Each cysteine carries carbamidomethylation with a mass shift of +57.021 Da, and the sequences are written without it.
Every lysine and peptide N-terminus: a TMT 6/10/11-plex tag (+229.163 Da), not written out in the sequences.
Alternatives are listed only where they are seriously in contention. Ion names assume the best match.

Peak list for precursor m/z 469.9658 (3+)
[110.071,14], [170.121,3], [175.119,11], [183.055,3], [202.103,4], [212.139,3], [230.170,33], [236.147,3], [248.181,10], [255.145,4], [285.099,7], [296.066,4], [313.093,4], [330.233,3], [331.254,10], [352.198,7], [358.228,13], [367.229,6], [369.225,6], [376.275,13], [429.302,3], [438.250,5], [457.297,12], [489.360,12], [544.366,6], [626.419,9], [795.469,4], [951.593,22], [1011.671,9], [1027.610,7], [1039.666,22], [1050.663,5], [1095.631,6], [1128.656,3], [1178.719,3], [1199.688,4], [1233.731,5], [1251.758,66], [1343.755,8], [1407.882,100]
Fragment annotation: 175.119: y1, 369.225: y3, 951.593: y6, 1050.663: y7, 358.228: b1, 457.297: b2, 1039.666: b5, 255.145: y2-NH3, 352.198: y3-NH3, 330.233: a1, 429.302: a2, 1011.671: a5, 1407.882: precursor, 230.170: tag ion
Suggested sequence: QVPQKPPR (98%)
Molecular formula: C58[13C]8H112N16[15N]2O15
Error: -0.6 ppm
Share of listed intensity explained: 53%
Protein: Isoform 2 of Protein cordon-bleu (COBL, O75128-2)
Location: 395-402
Precursor neutral mass: 1406.876 Da
Order not fixed by the main ion series: P3-K5

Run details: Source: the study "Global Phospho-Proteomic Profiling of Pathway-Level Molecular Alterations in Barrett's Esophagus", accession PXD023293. In terms of species, the sample is from Homo sapiens. The sample: material: esophageal biopsy; multiplexed: Barrett's esophagus, paired adjacent normal and non-Barrett's control biopsies. The digestion used trypsin. Recorded on Q Exactive HF-X. Peaks come from MaxQuant's processed lists, in which most multiply charged fragments are given as 1+.